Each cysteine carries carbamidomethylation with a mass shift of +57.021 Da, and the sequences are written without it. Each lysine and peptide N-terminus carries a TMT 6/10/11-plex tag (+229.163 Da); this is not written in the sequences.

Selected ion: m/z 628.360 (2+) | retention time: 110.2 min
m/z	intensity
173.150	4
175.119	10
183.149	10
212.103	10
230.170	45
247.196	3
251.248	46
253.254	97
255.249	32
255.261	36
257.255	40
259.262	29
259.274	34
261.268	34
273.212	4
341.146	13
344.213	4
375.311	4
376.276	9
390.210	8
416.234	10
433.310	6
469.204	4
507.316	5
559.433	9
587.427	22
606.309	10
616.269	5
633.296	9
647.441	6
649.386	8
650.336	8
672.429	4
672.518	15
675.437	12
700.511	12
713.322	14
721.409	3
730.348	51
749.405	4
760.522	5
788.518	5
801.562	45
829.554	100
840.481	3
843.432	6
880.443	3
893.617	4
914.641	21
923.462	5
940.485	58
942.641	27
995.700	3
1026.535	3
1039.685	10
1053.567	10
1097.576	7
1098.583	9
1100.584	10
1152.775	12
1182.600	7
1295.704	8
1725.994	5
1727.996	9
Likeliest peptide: ADFSVMK (confidence 90%)
Chemical formula: C51[13C]8H96N10[15N]2O15S
Calculated mass: 1254.7048 Da
Matched intensity: 9%
Bonds covered: 4 of 6
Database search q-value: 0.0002
Observed mass: 1254.705 Da
Residues the ladder does not order: A1-D2, F3-S4
Matched peaks: y1 376.276, y2 507.316, y5 840.481, b2 416.234, b4 650.336, b5 749.405, b6 880.443, a1 273.212, a5 721.409, cleaved tag 230.170
Another precursor seems to contribute: KIEIPLPNEQSR/3 at m/z 628.04, with y1 175.119, y3 390.210, y5 633.296, b2 700.511, y6 730.348, b3 829.554, y7 843.432, y8 940.485, b4 942.641, b5 1039.685, y9 1053.567, b6 1152.775, y11 1295.704

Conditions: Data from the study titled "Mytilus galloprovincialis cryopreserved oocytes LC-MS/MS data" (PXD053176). The sample analysed here came from Mytilus galloprovincialis. Recorded for this sample: material: oocytes; multiplexed conditions: seawater control, DMSO 1.5 M, ethylene glycol 1.5 M, each cryoprotectant with flash freezing or monitored slow freezing; fraction: 6. Digestion enzyme: trypsin. Spectrometer: LTQ Orbitrap Elite.